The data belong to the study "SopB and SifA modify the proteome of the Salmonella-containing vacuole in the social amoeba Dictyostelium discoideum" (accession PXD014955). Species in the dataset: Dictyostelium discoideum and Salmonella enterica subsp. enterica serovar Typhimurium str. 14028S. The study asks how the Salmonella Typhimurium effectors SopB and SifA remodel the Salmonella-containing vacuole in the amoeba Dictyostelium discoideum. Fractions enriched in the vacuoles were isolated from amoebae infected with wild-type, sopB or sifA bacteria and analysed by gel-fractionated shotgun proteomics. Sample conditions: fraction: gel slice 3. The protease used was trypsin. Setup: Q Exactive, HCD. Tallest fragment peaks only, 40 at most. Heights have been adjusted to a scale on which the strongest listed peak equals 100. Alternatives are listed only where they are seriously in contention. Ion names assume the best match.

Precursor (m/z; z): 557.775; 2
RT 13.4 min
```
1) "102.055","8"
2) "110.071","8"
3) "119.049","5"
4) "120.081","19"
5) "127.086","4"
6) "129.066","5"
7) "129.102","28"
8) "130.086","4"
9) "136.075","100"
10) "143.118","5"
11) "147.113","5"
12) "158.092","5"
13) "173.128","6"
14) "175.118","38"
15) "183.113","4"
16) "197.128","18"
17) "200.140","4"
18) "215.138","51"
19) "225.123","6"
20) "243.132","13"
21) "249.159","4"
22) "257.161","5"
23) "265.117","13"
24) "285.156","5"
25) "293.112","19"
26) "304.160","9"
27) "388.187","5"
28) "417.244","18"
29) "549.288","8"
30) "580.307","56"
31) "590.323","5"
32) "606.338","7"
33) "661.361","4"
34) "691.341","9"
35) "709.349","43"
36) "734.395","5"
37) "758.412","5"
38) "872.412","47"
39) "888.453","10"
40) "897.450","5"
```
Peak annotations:
102.055  a1+
136.075  imm. Y
158.092  y1-NH3+
175.118  y1+
215.138  a2+
225.123  b2-H2O+
243.132  b2+
265.117  internal YE-CO
293.112  internal YE
304.160  y2+
388.187  b3-H2O+
417.244  y3+
580.307  y4+
691.341  y5-H2O+
709.349  y5+
872.412  y6+
Sequences that fit:
1. ELYEYLER - 99%
Cleavages seen: 6 of 7 | Order not shown by the fragments: E1-L2